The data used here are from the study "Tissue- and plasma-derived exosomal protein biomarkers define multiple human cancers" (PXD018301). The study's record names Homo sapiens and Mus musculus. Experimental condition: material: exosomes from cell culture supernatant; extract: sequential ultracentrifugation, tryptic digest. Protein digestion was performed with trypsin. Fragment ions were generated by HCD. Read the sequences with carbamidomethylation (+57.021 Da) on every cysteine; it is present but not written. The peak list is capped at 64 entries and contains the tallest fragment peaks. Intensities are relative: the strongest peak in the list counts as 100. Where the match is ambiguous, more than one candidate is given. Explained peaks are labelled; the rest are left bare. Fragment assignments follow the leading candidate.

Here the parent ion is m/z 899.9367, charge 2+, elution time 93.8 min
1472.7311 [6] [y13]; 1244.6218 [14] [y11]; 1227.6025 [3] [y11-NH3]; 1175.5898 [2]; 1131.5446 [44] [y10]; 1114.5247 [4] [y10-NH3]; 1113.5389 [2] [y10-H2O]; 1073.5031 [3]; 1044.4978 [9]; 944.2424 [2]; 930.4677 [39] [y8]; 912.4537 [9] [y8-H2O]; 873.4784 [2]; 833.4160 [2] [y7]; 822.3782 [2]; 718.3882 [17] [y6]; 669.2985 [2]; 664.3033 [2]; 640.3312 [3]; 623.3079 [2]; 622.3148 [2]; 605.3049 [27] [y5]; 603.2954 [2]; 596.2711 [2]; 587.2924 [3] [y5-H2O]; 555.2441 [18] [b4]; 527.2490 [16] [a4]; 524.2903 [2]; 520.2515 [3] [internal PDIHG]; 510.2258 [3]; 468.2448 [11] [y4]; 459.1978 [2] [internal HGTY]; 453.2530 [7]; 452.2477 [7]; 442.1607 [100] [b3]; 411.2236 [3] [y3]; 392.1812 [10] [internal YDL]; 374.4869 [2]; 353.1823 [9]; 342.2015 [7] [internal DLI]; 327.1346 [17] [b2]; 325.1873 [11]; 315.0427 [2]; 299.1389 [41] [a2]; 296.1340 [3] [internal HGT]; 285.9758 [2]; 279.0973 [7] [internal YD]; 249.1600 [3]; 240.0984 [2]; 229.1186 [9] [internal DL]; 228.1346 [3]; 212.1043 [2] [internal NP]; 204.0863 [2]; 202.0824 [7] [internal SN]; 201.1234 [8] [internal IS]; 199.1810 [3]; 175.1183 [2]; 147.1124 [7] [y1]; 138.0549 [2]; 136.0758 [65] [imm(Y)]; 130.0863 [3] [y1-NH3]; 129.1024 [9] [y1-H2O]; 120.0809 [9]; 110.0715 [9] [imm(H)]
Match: YYDLISNPDIHGTYK (very strong)
PTMs: none; Theoretical neutral mass: 1797.8574 Da; Mass error: +0.8 ppm; Protein's organism: Bos taurus; Termini: one end was not made by the enzyme; Order not fixed by the main ion series: S6-N7, T13-Y14